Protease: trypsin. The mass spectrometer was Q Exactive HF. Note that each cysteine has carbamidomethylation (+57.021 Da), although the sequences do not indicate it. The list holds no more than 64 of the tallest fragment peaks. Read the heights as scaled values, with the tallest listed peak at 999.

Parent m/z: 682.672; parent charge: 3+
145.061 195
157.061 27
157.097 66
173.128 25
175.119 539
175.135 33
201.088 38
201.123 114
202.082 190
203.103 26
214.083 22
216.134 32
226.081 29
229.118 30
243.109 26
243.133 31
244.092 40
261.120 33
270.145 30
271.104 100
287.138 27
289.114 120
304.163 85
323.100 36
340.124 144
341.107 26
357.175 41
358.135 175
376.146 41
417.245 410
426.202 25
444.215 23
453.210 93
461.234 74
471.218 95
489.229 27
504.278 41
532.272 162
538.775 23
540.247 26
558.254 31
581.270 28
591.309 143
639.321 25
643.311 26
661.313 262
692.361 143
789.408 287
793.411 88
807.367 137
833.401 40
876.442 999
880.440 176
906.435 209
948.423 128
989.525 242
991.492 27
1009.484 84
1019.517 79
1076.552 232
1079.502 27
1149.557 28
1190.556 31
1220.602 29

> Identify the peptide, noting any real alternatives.
EPSERPEVIESTTSSLER, near certain

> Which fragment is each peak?
| m/z | ion |
|---|---|
| 175.119 | y1+ |
| 287.138 | y2-NH3+ |
| 304.163 | y2+ |
| 417.245 | y3+ |
| 504.278 | y4+ |
| 581.270 | b5-H2O+ |
| 591.309 | y5+ |
| 692.361 | y6+ |
| 793.411 | y7+ |
| 807.367 | b7-H2O+ |
| 880.440 | y8+ |
| 906.435 | b8-H2O+ |
| 1009.484 | y9+ |
| 1019.517 | b9-H2O+ |
| 1149.557 | b10-NH3+ |

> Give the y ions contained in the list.
y1, y2, y3, y4, y5, y6, y7, y8 and y9.

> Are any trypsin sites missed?
Missed sites: 0.

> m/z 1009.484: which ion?
The signal at m/z 1009.484 corresponds to y9+, namely the last 9 residues (ESTTSSLER), charge 1+.